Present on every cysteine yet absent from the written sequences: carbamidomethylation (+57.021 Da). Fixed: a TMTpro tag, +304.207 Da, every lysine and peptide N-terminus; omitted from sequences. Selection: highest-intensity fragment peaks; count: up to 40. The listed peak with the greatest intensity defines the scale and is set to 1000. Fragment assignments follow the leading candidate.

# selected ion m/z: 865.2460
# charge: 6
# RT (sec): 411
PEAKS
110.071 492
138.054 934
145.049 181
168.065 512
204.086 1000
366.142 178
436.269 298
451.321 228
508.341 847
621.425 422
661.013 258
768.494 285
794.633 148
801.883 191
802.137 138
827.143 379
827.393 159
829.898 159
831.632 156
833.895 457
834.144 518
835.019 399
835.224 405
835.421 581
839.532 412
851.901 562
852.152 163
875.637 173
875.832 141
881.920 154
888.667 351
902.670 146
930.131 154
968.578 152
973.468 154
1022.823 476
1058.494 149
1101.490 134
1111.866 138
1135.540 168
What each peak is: 451.321 is y1, 508.341 is y2, 621.425 is y3, 768.494 is y4, 839.532 is y5, 968.578 is y6, 436.269 is b5^2+, 661.013 is b15^3+, 138.054 is HexNAc fragment oxonium, 168.065 is HexNAc-2H2O oxonium, 204.086 is HexNAc oxonium, 366.142 is HexHexNAc oxonium, 835.019 is Y1^5+, 875.637 is Y2^5+, 110.071 is Imm-H, 835.224 is Y1^5+ 13C, 835.421 is Y1^5+ 13C2, 875.832 is Y2^5+ 13C
Peptide call: VVRPDSELGERPPEDN[Glycan:HexNAc2Hex5]QSFQYDHEAFLGK isolated at M+2
How sure: 90%
Bonds covered: 8 of 28 | Source protein: Reticulocalbin-1 (RCN1, Q15293) | Position in protein: 38-66 | Neutral mass: 5185.432 Da (M+2 peak) | Order taken from the database: V1-D5, S6-D15, N16-H23

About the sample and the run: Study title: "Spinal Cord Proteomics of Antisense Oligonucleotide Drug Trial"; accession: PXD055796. The origin of the sample is Homo sapiens. The sample: run type: fraction series; material: spinal cord tissue; extract: high-pH reversed-phase peptide fraction; fraction: 62. The proteins were cleaved with trypsin. Fragmentation was carried out by HCD, with Orbitrap Astral as the instrument.